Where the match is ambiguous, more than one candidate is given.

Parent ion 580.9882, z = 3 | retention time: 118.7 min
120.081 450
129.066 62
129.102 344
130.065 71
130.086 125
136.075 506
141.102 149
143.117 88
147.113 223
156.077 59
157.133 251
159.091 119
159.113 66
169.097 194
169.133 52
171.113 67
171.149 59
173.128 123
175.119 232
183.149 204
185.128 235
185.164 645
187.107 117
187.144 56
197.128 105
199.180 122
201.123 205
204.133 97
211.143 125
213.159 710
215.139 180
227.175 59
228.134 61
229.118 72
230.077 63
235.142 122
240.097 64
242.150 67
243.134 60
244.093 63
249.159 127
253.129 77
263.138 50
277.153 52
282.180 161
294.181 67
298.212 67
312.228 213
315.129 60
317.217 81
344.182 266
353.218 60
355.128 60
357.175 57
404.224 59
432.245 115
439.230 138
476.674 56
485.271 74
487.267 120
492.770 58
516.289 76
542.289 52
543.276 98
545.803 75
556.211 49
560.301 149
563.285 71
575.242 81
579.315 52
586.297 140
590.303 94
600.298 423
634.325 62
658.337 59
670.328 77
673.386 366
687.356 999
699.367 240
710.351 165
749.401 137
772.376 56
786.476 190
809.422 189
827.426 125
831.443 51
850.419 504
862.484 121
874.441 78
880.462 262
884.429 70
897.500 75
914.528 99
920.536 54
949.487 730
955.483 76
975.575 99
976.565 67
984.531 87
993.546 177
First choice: KQEVDVQQLIQDAVK - 99%
Modified residues: none | Chemical formula: C75H129N21O26 | Theoretical neutral mass: 1739.9418 Da | Share of listed intensity explained: 23% | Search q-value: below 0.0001 | Taxon: Mus musculus | Precursor neutral mass: 1739.943 Da | Stretches of unproven order: K1-V4, A13-V14
What each peak is: 120.081 -> b2-18^2, 129.102 -> y1-18, 130.086 -> y1-17, 147.113 -> y1, 159.113 -> y3^2, 315.129 -> int QDA, 317.217 -> y3, 357.175 -> int QEV, 432.245 -> y4, 485.271 -> b4, 542.289 -> y5-18, 543.276 -> y5-17, 560.301 -> y5, 600.298 -> b5, 673.386 -> y6, 699.367 -> b6, 786.476 -> y7, 827.426 -> b7, 897.500 -> y8-17, 914.528 -> y8, 955.483 -> b8

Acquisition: This sample is of Mus musculus origin. Recorded for this sample: material: whole brain; genotype: microglia-specific Grb2 knockout (Cx3cr1-Cre Grb2 fl/fl); health: hydrocephalus. Proteolysis was carried out with trypsin. Data were collected with HCD fragmentation on Q Exactive Plus.